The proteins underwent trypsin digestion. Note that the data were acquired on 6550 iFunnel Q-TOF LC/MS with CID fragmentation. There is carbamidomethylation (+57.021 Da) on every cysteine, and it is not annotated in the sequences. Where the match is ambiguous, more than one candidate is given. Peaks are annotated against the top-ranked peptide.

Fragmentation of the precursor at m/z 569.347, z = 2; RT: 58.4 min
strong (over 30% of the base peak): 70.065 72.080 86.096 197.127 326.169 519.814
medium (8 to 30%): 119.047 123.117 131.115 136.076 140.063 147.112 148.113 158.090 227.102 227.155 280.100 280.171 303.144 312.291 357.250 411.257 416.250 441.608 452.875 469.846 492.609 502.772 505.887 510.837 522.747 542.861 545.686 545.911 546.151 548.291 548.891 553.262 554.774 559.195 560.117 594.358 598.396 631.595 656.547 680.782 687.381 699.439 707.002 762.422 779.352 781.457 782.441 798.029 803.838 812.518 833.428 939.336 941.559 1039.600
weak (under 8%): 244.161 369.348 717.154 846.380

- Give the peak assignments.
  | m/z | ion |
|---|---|
| 147.112 | y1 |
| 357.250 | y3 |
| 598.396 | y5 |
| 699.439 | y6 |
| 812.518 | y7 |
| 941.559 | y8 |
| 519.814 | y9++ |
| 197.127 | b2 |
| 326.169 | b3 |
| 781.457 | b7 |
| 227.102 | int PE |
| 70.065 | imm P |
| 72.080 | imm V |
| 86.096 | imm L/I |

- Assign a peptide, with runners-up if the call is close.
  * VPEITLQPIK | almost certain

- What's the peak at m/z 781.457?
  Ion b7 is the peak at m/z 781.457: the first 7 residues (VPEITLQ), charge 1+.

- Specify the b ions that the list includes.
  b2, b3 and b7.